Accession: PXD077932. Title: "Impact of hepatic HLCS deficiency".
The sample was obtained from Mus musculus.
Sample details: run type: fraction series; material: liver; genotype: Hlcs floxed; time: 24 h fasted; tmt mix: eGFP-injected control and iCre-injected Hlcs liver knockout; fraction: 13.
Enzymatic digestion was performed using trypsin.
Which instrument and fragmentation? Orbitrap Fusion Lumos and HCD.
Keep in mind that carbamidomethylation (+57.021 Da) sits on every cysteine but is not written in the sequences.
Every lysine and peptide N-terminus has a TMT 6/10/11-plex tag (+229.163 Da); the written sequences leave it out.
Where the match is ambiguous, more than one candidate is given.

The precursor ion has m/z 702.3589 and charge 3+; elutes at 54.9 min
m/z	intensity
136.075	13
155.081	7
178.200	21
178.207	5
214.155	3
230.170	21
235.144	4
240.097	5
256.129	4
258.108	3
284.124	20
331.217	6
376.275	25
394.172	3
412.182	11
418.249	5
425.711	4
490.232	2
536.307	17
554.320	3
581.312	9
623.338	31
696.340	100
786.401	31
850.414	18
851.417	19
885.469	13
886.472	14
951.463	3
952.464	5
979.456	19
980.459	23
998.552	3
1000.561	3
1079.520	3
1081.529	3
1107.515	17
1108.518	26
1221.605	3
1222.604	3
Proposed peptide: TSYDPGEQIVYSCK
Match confidence: 0.99
Calculated mass: 2104.0553 Da
Mass error: -0.2 ppm
Share of listed intensity explained: 82%
Bond coverage: 12 of 13
Measured neutral mass: 2104.055 Da
Order taken from the database: P5-G6
Peak annotations: [(376.275, "y1"), (536.307, "y2"), (623.338, "y3"), (786.401, "y4"), (885.469, "y5"), (998.552, "y6"), (331.217, "b1"), (418.249, "b2"), (581.312, "b3"), (696.340, "b4"), (850.414, "b6"), (979.456, "b7"), (1107.515, "b8"), (951.463, "a7"), (1079.520, "a8"), (155.081, "int PG"), (240.097, "int EQ-H2O"), (258.108, "int EQ"), (284.124, "int PGE"), (412.182, "int PGEQ"), (136.075, "imm(Y)"), (230.170, "intact tag"), (851.417, "b6 iso1"), (886.472, "y5 iso1"), (980.459, "b7 iso1")]